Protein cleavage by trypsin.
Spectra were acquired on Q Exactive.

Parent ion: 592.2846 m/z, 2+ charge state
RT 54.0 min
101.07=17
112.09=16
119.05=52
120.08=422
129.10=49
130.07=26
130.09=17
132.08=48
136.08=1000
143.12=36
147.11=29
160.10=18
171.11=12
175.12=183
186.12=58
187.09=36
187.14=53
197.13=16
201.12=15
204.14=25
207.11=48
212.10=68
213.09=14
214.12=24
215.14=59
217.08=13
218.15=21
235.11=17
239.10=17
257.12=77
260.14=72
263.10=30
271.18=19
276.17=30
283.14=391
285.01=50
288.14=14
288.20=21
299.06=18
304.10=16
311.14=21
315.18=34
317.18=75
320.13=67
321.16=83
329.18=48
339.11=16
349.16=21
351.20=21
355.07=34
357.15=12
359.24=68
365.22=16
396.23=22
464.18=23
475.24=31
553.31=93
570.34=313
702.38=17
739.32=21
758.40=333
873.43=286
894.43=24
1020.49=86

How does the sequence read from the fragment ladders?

With m/z 592.2846 and charge 2+, the precursor has a neutral mass of 1182.555 Da.

y ions in order from the C-terminus, measured from water plus a proton (19.018):
y1 175.12: +156.10 = R
y2 288.20: +113.08 = L/I
y3 359.24: +71.04 = A
y5 570.34: +211.10 = perhaps N + P (order unknown)
y7 758.40: +188.06 = perhaps G + M, or S + T (order unknown)
y8 873.43: +115.03 = D
y9 1020.49: +147.06 = F
Difference between MH+ and the last y ion: 163.07 = Y

What the steps support is YFD(188.06 Da)(211.10 Da)ALR; they leave the rest open. Leu and Ile weigh the same, so both are written L.

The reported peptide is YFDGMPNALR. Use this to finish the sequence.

GM accounts for the 188.06 gap (calc. 188.062).
PN accounts for the 211.10 gap (calc. 211.096).
Whole peptide: calculated 1182.549 Da, measured 1182.555.

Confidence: confident
Ion assignments:
112.09 → R-17 immonium
120.08 → F immonium
136.08 → Y immonium
175.12 → y1
212.10 → int(PN)
235.11 → int(FD-28)
263.10 → int(FD)
271.18 → y2-17
283.14 → a2
288.20 → y2
304.10 → int(DGM)
311.14 → b2
320.13 → int(FDG)
359.24 → y3
396.23 → int(PNAL)
553.31 → y5-17
570.34 → y5
758.40 → y7
873.43 → y8
1020.49 → y9